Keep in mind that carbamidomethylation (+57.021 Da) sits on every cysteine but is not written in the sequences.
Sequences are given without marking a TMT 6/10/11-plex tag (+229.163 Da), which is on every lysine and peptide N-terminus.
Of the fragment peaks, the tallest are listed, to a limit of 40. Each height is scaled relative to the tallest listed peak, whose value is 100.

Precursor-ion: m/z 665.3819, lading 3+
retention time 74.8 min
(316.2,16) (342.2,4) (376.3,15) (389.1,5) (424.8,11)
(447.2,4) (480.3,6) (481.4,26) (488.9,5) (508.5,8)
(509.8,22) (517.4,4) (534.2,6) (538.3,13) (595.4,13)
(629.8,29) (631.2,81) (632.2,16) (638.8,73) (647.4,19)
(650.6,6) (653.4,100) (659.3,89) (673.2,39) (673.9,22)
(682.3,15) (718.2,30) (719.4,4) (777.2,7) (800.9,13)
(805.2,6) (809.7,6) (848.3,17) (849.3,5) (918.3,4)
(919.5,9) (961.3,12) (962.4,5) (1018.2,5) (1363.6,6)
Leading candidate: SYLLAALGGNSSPSAK, confident
Modified residues: only the fixed ones; Formula: C83[13C]8H150N20[15N]2O27; Theoretical neutral mass: 1993.1250 Da; Error: -0.6 ppm; Matched intensity: 79%; Bonds covered: 11 of 15; Termini: one end was not made by the enzyme; Order not fixed by the main ion series: S1-A5
Peak annotations: 376.3 is y1, 447.2 is y2, 534.2 is y3, 631.2 is y4, 316.2 is y4^2+, 718.2 is y5, 805.2 is y6, 919.5 is y7, 488.9 is y8^2+, 517.4 is y9^2+, 777.2 is b5, 389.1 is b5^2+, 848.3 is b6, 424.8 is b6^2+, 961.3 is b7, 481.4 is b7^2+, 509.8 is b8^2+, 538.3 is b9^2+, 595.4 is b10^2+, 638.8 is b11^2+, 1363.6 is b12, 682.3 is b12^2+, 809.7 is b15^2+, 629.8 is b11-H2O^2+, 673.2 is b12-H2O^2+, 800.9 is b15-H2O^2+, 508.5 is y9-NH3^2+ or y9-H2O^2+, 659.3 is parent-H2O^3+, 632.2 is y4 13C, 719.4 is y5 13C, 849.3 is b6 13C, 962.4 is b7 13C

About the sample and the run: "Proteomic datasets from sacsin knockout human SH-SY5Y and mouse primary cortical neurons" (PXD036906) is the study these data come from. The sample derives from Mus musculus. The proteins underwent trypsin digestion. Fragmentation was carried out by CID. Fragment m/z values are accurate only to about 0.5.